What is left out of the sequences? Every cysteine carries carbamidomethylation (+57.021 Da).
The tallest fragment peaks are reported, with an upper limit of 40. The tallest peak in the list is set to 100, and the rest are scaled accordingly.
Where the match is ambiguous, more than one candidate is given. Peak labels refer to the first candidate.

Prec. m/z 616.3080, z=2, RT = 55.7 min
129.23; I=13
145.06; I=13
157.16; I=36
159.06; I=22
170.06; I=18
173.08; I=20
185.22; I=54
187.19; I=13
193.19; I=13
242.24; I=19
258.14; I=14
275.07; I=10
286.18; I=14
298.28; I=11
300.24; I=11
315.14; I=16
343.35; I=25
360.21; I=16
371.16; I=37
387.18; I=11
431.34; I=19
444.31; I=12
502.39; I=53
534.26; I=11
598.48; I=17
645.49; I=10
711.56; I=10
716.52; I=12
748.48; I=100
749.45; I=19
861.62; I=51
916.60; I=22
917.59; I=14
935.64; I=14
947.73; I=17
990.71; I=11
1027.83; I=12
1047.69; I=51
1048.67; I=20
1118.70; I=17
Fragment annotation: 157.16 = a2, 185.22 = b2, 242.24 = b3, 343.35 = a4 or y3-NH3, 360.21 = y3, 371.16 = b4, 431.34 = y4, 502.39 = y5, 748.48 = y7, 749.45 = y7+i, 861.62 = y8, 990.71 = y9, 1047.69 = y10, 1048.67 = y10+i, 1118.70 = y11
Assignment: LAGEIMDAAQGR
Posterior probability: 0.99
Chemical formula: C50H86N16O18S
Monoisotopic mass: 1230.6027 Da
Error: -1.0 ppm
Intensity explained: 60%
Cleavages seen: 8 of 11
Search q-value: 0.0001
Species: Deinococcus radiodurans
Precursor neutral mass: 1230.601 Da
Residues whose order the peaks leave open: M6-D7, Q10-R12

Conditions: Proteins were proteolysed with trypsin. Spectra were acquired by HCD fragmentation. Expect fragment mass errors of up to 0.5 m/z.